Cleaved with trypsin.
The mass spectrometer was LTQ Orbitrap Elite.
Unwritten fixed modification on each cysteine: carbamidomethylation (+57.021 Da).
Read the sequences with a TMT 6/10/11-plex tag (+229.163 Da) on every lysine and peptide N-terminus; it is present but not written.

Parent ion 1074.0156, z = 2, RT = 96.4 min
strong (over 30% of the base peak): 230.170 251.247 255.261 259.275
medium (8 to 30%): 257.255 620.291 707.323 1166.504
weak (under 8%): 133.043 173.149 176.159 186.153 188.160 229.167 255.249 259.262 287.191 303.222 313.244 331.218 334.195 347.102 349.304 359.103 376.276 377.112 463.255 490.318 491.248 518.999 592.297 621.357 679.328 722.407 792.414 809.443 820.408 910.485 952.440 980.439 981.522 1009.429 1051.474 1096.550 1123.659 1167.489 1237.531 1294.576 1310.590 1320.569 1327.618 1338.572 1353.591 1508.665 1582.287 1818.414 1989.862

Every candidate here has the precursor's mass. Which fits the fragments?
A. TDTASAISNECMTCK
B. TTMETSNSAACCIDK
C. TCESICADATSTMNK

Best fit: C

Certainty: 99%
Ions assigned:
376.28,y1
490.32,y2
621.36,y3
722.41,y4
809.44,y5
910.49,y6
981.52,y7
1096.55,y8
1327.62,y10
331.22,b1
491.25,b2
620.29,b3
707.32,b4
820.41,b5
980.44,b6
1051.47,b7
1166.50,b8
1237.53,b9
792.41,y5-NH3
1310.59,y10-NH3
1320.57,b10-H2O
1508.67,b12-H2O
303.22,a1
463.26,a2
592.30,a3
679.33,a4
952.44,a6
347.10,internal-CAD
359.10,internal-CES-H2O
377.11,internal-CES
133.04,immonium C(cam)
230.17,tag ion